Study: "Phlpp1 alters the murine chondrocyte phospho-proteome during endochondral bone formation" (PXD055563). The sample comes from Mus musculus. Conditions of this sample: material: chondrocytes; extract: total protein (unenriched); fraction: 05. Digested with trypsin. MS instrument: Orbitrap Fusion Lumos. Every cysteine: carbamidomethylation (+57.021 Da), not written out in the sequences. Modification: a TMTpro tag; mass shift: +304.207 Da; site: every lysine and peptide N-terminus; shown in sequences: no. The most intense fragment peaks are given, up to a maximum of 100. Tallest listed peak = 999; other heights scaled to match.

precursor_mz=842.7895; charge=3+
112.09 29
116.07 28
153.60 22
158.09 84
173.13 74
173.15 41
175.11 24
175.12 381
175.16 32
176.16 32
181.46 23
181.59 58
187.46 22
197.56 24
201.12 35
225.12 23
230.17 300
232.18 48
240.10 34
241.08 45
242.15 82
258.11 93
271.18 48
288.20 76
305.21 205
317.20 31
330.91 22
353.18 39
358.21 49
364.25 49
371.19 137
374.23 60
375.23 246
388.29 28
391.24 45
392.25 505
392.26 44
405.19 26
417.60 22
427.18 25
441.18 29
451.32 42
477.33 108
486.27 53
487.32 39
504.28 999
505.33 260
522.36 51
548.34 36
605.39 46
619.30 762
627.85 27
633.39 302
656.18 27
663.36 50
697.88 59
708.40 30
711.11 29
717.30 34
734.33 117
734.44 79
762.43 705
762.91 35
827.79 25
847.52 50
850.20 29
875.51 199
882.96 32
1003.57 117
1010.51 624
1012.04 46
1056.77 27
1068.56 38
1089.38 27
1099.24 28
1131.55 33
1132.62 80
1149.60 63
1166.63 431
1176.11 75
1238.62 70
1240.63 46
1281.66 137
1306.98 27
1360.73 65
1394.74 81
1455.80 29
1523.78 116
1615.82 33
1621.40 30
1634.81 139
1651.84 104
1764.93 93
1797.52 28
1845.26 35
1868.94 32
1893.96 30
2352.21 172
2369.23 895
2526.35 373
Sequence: SIQEIQELDKDDESLR (confidence 99%)
PTMs: only the fixed ones
Theoretical neutral mass: 2525.3470 Da
Precursor error: -0.1 ppm
Source protein: Rho GDP-dissociation inhibitor 1 (Arhgdia, Q99PT1)
Species: Mus musculus
Observed mass: 2525.347 Da
Residues the ladder does not order: none
Explained peaks:
mz,ion
112.09,imm(R-NH3)
158.09,y1-NH3
173.13,SL-CO internal
175.12,y1
201.12,SL internal
240.10,QE-H2O internal
242.15,IQ internal
258.11,QE internal
271.18,y2-NH3
288.20,y2
305.21,tag ion
353.18,IQE-H2O internal
358.21,y3-NH3
364.25,a1
371.19,IQE internal
375.23,y3
392.25,b1
477.33,a2
486.27,y4-H2O
487.32,b2-H2O
504.28,y4
505.33,b2
548.34,DK internal
605.39,a3
619.30,y5
633.39,b3
663.36,DKD internal
697.88,y9 2+
717.30,y6-NH3
734.33,y6
734.44,a4
762.43,b4
847.52,a5
875.51,b5
882.96,y12 2+
1003.57,b6
1012.04,b12 2+
1132.62,b7
1149.60,y7-NH3
1166.63,y7
1281.66,y8
1360.73,b9
1394.74,y9
1523.78,y10
1634.81,y11-NH3
1651.84,y11
1764.93,y12
1893.96,y13
2526.35,parent